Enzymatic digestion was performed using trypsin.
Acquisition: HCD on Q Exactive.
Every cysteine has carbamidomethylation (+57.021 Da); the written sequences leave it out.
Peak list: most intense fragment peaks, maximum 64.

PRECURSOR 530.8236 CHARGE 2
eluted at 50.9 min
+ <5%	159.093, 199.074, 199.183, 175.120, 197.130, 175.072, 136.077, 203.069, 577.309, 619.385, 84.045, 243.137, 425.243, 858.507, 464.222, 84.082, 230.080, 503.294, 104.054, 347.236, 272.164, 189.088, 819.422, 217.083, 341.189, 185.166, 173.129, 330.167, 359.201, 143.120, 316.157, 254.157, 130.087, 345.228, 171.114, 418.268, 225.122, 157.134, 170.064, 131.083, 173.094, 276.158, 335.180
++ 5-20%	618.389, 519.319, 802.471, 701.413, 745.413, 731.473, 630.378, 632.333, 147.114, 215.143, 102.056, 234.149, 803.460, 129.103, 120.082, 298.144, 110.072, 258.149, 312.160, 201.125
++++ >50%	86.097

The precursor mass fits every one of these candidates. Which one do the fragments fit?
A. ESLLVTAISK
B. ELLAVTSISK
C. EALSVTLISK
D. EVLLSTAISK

A
A count of matched b and y ions gives 9 for A, 4 for B, 3 for C and 5 for D.

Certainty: very high, 99%
Fragment ions:
84.045 → immonium E-H2O
84.082 → immonium K-NH3
86.097 → immonium L/I
102.056 → a1
129.103 → y1-H2O
130.087 → y1-NH3
147.114 → y1
173.094 → int TA
173.129 → int SL-CO
189.088 → a2
199.074 → b2-H2O
201.125 → int SL
217.083 → b2
234.149 → y2
272.164 → int VTA
312.160 → b3-H2O
330.167 → b3
347.236 → y3
418.268 → y4
425.243 → b4-H2O
519.319 → y5
618.389 → y6
731.473 → y7